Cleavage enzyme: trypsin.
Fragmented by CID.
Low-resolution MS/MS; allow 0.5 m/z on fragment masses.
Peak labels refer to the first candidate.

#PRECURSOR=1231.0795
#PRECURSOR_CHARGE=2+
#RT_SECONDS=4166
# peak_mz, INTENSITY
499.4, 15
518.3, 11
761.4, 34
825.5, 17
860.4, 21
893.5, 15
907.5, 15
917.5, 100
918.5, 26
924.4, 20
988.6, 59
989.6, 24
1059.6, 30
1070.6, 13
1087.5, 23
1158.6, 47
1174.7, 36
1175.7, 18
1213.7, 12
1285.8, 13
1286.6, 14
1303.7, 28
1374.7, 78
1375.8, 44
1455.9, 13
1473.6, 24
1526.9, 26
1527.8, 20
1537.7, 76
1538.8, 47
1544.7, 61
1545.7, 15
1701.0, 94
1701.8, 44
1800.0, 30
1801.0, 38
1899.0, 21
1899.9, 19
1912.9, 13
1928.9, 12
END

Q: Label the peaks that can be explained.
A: y8 = 860.4, y9 +G = 917.5, y10 +A = 988.6, y11 +A = 1059.6, y12 +D = 1174.7, y13 +E = 1303.7, y14 +A = 1374.7, y15 +Y = 1537.7, y16 +Y = 1701.0, y17 +V = 1800.0, y18 +V = 1899.0, b7 = 761.4, b8 +Y = 924.4, b9 +Y = 1087.5, b10 +A = 1158.6, b13 +EDA = 1473.6, b14 +A = 1544.7, b18 = 1928.9, y13-NH3 = 1286.6, b8-NH3 = 907.5, b9-NH3 = 1070.6, y9 isotope = 918.5, y10 isotope = 989.6, y12 isotope = 1175.7, y14 isotope = 1375.8, y15 isotope = 1538.8, b14 isotope = 1545.7, y16 isotope = 1701.8, y17 isotope = 1801.0, y18 isotope = 1899.9

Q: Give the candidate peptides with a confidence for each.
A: YNADVVVYYAEDAAGNNVTDAVK
Confidence: 0.99
Runners-up: none in contention

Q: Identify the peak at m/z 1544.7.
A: Identity of m/z 1544.7: b14 - the first 14 residues (YNADVVVYYAEDAA), charge 1+.

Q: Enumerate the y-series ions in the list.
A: y8, y9, y10, y11, y12, y13, y14, y15, y16, y17 and y18.